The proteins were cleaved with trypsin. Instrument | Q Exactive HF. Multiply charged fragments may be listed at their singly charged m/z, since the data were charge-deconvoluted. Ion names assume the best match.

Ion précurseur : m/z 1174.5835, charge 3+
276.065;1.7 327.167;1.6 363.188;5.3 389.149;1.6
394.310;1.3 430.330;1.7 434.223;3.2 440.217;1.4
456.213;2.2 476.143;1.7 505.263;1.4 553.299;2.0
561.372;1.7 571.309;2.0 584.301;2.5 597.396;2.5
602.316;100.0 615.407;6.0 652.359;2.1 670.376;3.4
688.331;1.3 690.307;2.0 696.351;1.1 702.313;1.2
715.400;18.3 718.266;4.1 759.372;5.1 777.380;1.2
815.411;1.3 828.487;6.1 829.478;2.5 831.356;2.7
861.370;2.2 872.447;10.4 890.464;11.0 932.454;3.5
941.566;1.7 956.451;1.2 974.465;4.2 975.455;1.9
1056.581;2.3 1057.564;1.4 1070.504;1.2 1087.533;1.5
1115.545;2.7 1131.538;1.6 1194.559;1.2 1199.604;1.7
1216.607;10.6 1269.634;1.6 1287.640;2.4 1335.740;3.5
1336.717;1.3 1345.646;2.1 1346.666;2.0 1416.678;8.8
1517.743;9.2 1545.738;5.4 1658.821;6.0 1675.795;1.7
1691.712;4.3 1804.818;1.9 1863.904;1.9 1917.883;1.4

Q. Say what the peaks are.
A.
276.065,C(cam)D internal
327.167,PGAT internal
363.188,y3
389.149,C(cam)DI internal
434.223,y4
440.217,b5-H2O
476.143,AEC(cam)D internal
505.263,y5
553.299,b6-H2O
571.309,b6
584.301,y6-H2O
602.316,y6
652.359,b7-H2O
670.376,b7
715.400,y7
828.487,y8
872.447,b9-H2O
890.464,b9
941.566,y9
1056.581,y10
1199.604,b13-NH3
1216.607,b13
1269.634,b14-H2O
1287.640,b14
1345.646,y12
1416.678,y13
1545.738,y14
1658.821,y15
1863.904,b19

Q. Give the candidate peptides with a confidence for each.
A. LAN(deam)GTIVGYPGATAYEGNILEAEC(cam)DILIPAASEK
Confidence: 90%

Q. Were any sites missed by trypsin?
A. None present.

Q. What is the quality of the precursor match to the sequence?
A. Against the calculated m/z of 1174.5834, the error is +0.1 ppm.

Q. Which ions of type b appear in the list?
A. b6, b7, b9, b13, b14 and b19.